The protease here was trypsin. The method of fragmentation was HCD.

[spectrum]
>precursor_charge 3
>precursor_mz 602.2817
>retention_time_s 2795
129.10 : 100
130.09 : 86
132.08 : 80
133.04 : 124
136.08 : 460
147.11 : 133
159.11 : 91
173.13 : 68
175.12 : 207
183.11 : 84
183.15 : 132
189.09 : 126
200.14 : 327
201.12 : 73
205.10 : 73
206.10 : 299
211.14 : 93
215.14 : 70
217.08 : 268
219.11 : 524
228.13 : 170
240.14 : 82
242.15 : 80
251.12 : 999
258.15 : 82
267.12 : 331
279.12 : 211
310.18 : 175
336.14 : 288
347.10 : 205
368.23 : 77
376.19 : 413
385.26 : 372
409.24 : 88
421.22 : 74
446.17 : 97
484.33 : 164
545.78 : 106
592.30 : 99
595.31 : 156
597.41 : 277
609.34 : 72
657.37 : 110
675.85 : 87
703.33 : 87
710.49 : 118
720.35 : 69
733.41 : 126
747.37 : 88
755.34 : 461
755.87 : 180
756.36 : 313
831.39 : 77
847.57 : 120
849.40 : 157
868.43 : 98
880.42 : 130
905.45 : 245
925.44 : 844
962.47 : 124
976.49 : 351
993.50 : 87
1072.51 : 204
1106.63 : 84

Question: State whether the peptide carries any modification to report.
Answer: Yes. The peptide carries the following: carbamidomethylation on C3.

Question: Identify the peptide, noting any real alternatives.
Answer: YMC(cam)DESGDHLLVPLR, probability 90%

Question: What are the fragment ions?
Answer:
immonium C(cam)	133.04
immonium Y	136.08
y1	175.12
a2	267.12
y3-NH3	368.23
y3	385.26
y4	484.33
y5	597.41
y11-H2O(2+)	609.34
y12(2+)	675.85
y6	710.49
y13-NH3(2+)	747.37
y13(2+)	755.87
y10	1106.63